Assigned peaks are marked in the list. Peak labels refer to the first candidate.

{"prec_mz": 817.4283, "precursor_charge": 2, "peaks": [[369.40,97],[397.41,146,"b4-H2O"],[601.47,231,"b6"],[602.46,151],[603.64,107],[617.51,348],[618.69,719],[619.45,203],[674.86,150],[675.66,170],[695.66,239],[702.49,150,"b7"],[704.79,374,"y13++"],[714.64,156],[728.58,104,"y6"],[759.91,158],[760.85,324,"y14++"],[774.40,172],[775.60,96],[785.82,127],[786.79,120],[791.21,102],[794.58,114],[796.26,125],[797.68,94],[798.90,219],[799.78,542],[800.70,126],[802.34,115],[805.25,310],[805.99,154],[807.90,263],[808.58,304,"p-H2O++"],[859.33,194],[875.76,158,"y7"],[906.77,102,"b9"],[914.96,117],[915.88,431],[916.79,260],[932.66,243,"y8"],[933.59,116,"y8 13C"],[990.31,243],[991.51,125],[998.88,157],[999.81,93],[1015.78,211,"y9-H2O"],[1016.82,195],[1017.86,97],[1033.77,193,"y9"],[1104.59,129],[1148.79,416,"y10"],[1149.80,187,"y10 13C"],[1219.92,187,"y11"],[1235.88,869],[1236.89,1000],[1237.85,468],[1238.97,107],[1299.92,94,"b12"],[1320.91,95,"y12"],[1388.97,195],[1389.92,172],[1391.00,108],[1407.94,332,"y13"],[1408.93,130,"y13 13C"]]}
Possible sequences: {"LISTADTGFFFVSTK": 0.99}
Modified residues: none
Chemical formula: C77H116N16O23
Error: +1.3 ppm
Share of listed intensity explained: 29%
Cleavages seen: 10 of 14
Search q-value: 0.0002
Protein match: Ribosomal protein L33 (SELMODRAFT_114005, D8SCP3)
Species: Selaginella moellendorffii
Neutral mass: 1632.842 Da
Order not fixed by the main ion series: F10-V12, S13-K15

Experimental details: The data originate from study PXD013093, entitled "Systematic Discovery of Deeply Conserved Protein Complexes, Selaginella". Sample origin: Selaginella moellendorffii. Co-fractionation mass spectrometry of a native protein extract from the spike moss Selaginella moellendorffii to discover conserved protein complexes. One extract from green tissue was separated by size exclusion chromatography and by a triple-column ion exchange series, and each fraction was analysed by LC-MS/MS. Digestion protease: trypsin. Instrument = Orbitrap Fusion Lumos. MS2 resolution: low (0.5 m/z tolerance).